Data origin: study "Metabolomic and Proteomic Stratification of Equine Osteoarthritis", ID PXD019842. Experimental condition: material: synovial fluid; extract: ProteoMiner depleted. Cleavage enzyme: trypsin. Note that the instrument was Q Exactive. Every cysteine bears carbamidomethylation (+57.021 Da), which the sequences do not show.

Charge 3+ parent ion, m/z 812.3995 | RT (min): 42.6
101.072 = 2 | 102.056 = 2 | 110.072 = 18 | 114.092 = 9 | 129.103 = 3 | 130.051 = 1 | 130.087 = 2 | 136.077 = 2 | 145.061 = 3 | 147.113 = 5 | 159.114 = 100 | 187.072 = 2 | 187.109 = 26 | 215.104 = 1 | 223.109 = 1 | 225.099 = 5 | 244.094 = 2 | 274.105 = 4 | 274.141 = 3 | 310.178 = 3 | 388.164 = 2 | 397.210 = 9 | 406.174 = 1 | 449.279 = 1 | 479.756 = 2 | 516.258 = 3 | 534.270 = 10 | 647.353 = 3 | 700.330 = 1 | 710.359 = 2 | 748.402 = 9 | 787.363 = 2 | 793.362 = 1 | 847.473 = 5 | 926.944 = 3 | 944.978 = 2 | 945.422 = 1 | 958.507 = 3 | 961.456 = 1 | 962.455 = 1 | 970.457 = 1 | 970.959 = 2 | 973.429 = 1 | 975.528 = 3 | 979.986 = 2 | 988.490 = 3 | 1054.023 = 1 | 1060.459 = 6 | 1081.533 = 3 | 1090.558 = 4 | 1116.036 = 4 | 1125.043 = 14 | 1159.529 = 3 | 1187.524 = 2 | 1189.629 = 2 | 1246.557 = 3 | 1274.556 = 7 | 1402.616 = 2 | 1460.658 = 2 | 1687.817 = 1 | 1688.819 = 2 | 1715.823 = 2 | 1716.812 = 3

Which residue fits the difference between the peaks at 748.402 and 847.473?
The spacing of 99.071 matches valine (V), whose residue mass is 99.068.

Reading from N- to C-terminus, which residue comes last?
It is lysine (K).

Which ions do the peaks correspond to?
101.072 is immonium Q | 102.056 is immonium E | 110.072 is immonium H | 129.103 is y(1)-18 | 130.087 is y(1)-17 | 136.077 is immonium Y | 145.061 is internal SG | 147.113 is y(1) | 159.114 is a(2) | 187.072 is internal GE | 187.109 is b(2) | 215.104 is internal DV | 225.099 is internal HS | 244.094 is internal DQ | 274.105 is internal SGE | 274.141 is b(3) | 310.178 is y(2) | 388.164 is internal HSY | 397.210 is y(3) | 479.756 is y(8)-17^2+ | 516.258 is y(4)-18 | 534.270 is y(4) | 647.353 is y(5) | 748.402 is y(6) | 847.473 is y(7) | 944.978 is y(16)^2+ | 958.507 is y(8)-17 | 975.528 is y(8) | 979.986 is y(17)-17^2+ | 988.490 is y(17)^2+ | 1081.533 is y(19)^2+ | 1090.558 is y(9) | 1116.036 is y(20)-18^2+ | 1125.043 is y(20)^2+ | 1189.629 is y(10) | 1246.557 is b(12) | 1460.658 is b(14)

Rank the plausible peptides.
SVSGESGERLEDVDQVTLHSYK
Est. probability: 99%
Runners-up: -

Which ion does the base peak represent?
The ion a(2) gives the peak at m/z 159.114; it corresponds to the first 2 residues (SV), charge 1+, minus CO.

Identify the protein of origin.
Inter-alpha-trypsin inhibitor heavy chain 2 (ITIH2, F7DAF6), residues 55 to 76.

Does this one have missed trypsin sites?
Total missed: 1 (after R9).